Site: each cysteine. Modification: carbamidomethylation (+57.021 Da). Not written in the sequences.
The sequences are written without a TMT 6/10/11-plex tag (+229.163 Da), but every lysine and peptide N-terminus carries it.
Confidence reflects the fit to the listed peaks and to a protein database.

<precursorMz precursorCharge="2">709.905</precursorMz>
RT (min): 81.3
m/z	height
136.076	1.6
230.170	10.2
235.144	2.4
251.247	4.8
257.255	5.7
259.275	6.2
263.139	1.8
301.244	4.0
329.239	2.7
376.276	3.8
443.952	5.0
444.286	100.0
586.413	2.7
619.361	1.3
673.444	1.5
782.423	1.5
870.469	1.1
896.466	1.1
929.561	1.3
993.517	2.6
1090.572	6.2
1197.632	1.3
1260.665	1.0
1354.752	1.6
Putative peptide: VPPNYQDK
Estimated probability: 90%
Modifications: only the fixed ones; Formula: C59[13C]8H105N13[15N]2O18; Explained intensity: 20%; Bonds covered: 6 of 7; Source protein: Fibrillin 1 (MGAL_10B036187, A0A8B6GUZ8); Location: 624-631; Organism: Mytilus galloprovincialis
Peak annotations:
imm(Y): 136.08
intact tag: 230.17
a1: 301.24
b1: 329.24
y1: 376.28
y3: 619.36
y4: 782.42
y5: 896.47
y6: 993.52
y7: 1090.57

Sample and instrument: The sample derives from Mytilus galloprovincialis. The sample: run type: fraction series; material: gills; mixed conditions: control, solvent control (acetone) and TDCPP 10 µg/L at 7 and 28 days; extract: high pH reversed-phase peptide fraction; fraction: fraction 4. The digestion used trypsin. Run on LTQ Orbitrap Elite.